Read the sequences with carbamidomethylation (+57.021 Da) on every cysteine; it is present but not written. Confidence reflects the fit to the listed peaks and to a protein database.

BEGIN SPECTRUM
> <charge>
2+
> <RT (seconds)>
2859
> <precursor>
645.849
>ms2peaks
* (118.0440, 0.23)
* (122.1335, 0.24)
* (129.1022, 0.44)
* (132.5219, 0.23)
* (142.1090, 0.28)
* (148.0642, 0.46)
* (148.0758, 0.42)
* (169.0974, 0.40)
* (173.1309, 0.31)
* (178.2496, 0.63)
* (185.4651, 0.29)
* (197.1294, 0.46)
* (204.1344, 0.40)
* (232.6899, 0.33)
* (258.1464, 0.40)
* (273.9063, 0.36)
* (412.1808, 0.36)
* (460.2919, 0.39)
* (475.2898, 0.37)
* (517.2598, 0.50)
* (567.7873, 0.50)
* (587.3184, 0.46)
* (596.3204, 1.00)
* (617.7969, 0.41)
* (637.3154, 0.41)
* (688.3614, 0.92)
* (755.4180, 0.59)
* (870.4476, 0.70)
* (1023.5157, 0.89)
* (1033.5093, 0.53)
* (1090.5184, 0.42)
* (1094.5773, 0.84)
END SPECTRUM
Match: VPASSSTSVSAIGK (fairly confident, 90%)
Theoretical neutral mass: 1289.6827 Da
Explained intensity: 35%
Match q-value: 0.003
Protein match: Bromodomain-containing protein bet-1 (bet-1, Q95Y80)
Organism: Caenorhabditis elegans
Order not fixed by the main ion series: S4-V9, S10-I12, G13-K14
Fragment assignments: 129.1022: y(1)-H2O | 197.1294: b(2) | 204.1344: y(2) | 258.1464: int(VSA) | 475.2898: y(5) | 587.3184: y(13)-H2O(2+) | 596.3204: y(13)(2+) | 1023.5157: y(11) | 1094.5773: y(12)

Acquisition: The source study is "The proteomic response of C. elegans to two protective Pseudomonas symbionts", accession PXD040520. Sample source (organism): Caenorhabditis elegans. Conditions of this sample: material: whole body; genotype: wild type; treatment: Escherichia coli OP50 (control); time: 12 h post L4 (young adult); medium: peptone-free medium plates. Protein digestion was performed with trypsin. Spectra were acquired by HCD fragmentation; the instrument was Orbitrap Fusion Lumos.